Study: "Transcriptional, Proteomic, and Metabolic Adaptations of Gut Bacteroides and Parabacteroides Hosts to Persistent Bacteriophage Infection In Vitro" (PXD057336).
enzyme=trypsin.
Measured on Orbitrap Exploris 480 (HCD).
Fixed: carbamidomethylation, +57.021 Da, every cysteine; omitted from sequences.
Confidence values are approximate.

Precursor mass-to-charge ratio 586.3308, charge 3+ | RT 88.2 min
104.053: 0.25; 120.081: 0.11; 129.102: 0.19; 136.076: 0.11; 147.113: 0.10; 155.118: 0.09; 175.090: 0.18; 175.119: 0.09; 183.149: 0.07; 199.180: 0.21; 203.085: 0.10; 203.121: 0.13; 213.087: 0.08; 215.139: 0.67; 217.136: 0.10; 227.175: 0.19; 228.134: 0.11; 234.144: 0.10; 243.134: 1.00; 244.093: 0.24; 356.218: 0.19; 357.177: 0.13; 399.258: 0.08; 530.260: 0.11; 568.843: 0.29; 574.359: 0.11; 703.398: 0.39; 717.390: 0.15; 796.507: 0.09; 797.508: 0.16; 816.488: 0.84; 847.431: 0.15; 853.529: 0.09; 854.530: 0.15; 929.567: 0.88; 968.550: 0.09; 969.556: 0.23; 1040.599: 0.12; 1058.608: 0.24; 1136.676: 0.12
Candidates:
  VMGLGYPGGPIIDKLAR: about even
Identified fragments:
- imm. M, 104.053
- imm. Y, 136.076
- y1, 175.119
- a2, 203.121
- y11++, 568.843
- y11, 1136.676
Apparently also in the isolation window: IEIIENLLSK, 2+, precursor 586.35. Ions: y1 147.113, y2 234.144, b2 243.134, b3 356.218, y5 574.359, y6 703.398, y7 816.488, y8 929.567, y9 1058.608